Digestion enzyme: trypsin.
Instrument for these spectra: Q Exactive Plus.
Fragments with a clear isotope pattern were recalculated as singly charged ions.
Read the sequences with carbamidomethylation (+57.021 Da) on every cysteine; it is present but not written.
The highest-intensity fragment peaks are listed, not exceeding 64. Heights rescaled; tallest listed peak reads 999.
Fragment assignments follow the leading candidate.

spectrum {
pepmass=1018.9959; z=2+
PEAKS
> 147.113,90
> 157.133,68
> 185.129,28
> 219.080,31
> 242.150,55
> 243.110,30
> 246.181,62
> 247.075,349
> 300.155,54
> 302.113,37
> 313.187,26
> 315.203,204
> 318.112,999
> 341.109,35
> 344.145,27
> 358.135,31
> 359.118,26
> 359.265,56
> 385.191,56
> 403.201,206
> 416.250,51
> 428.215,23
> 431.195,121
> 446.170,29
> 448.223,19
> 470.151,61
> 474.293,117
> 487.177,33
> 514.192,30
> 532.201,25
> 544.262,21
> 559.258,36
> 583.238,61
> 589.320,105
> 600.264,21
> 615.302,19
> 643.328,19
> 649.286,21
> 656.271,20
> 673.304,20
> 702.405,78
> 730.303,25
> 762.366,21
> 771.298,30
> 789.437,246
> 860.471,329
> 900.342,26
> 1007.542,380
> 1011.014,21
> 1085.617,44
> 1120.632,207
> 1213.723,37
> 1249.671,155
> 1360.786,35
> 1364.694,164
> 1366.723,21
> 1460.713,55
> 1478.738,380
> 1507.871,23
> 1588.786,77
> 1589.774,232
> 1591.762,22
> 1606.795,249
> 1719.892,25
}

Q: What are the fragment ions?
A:
318.11	b3
1007.54	y9
1478.74	y13
247.08	b2
860.47	y8
1606.80	y14
789.44	y7
1589.77	y14-NH3
1120.63	y10
403.20	a4
1364.69	y12
1249.67	y11
431.20	b4
474.29	y4
589.32	y5
147.11	y1
702.41	y6
1588.79	y14-H2O
157.13	internal AI-CO
246.18	y2
359.27	y3
242.15	internal IQ
300.16	internal DAI
559.26	b5
341.11	internal NDE-H2O
487.18	internal QNDE
358.14	internal QND
219.08	a2
243.11	internal QN
771.30	b7-NH3
185.13	internal AI
344.15	internal LDD
900.34	b8-NH3
313.19	internal AIQ
359.12	internal NDE
1719.89	y15
428.22	internal DAIQ
673.30	b6
656.27	b6-NH3

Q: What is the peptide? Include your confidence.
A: MDAIQNDELFASLDDLVK
Confidence: very high, 99%
Could also be: none in contention